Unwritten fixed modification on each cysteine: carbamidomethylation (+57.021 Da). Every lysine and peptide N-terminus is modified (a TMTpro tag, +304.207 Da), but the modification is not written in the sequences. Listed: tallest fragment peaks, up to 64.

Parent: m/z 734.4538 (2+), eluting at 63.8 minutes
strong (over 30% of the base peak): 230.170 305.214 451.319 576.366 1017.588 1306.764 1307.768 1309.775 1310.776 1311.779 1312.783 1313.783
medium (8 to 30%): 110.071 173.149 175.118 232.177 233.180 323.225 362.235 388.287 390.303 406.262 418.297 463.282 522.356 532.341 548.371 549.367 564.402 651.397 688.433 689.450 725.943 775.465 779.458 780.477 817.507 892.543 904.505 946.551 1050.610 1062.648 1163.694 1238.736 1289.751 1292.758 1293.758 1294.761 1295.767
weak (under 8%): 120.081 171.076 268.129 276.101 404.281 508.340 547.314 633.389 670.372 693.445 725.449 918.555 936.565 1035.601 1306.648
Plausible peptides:
1. TGILQEAK [99%]
Mods: only the fixed ones
Monoisotopic mass: 1466.8954 Da
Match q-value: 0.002
From protein: Synaptopodin-2 (SYNPO2, Q9UMS6)
Neutral mass: 1466.893 Da
Peak annotations: [(305.214, "cleaved tag"), (406.262, "b1"), (451.319, "y1"), (463.282, "b2"), (522.356, "y2"), (548.371, "a3"), (576.366, "b3"), (633.389, "y3-H2O"), (651.397, "y3"), (689.450, "b4"), (725.449, "precursor-H2O(2+)"), (725.943, "precursor-NH3(2+)"), (779.458, "y4"), (817.507, "b5"), (892.543, "y5"), (918.555, "a6"), (946.551, "b6"), (1017.588, "b7"), (1062.648, "y7")]

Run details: Species sampled: Homo sapiens. Proteins were cut into peptides with trypsin. Precursors were fragmented using HCD; instrument: Orbitrap Exploris 480.